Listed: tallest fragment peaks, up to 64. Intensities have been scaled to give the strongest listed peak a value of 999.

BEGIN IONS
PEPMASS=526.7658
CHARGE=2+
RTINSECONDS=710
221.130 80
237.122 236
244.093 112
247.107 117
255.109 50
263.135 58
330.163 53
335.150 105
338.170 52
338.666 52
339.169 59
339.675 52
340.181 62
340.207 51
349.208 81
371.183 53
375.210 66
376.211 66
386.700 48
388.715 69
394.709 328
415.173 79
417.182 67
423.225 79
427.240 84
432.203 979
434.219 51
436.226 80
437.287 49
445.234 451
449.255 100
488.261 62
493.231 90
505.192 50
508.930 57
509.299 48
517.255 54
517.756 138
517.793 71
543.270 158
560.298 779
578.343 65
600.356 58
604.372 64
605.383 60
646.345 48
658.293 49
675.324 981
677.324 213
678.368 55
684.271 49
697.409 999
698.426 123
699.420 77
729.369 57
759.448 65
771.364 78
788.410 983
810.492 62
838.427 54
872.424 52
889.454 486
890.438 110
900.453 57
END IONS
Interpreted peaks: 335.15 y2 +C(+57.02)R, 432.20 y3 +P, 560.30 y4 +K, 675.32 y5 +D, 338.17 y5^2, 788.41 y6 +I, 394.71 y6^2, 889.45 y7 +T, 445.23 y7^2, 493.23 b4, 415.17 y3-NH3, 543.27 y4-NH3, 658.29 y5-NH3, 872.42 y7-NH3, 436.23 y7-H2O^2, 247.11 b2-H2O, 237.12 a2, 517.76 precursor-H2O^2
Call: YTIDKPC(+57.02)R
ID confidence: 99%
Other candidates: none
Modified residues: carbamidomethylation on C7
Calculated mass: 1051.5121 Da
Intensity explained: 60%
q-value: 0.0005

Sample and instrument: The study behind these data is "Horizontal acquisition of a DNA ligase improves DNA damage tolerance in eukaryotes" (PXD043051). Sample species: Adineta vaga. Sample conditions: material: whole animal soluble protein extract. The digesting enzyme was trypsin. The instrument used was timsTOF Pro.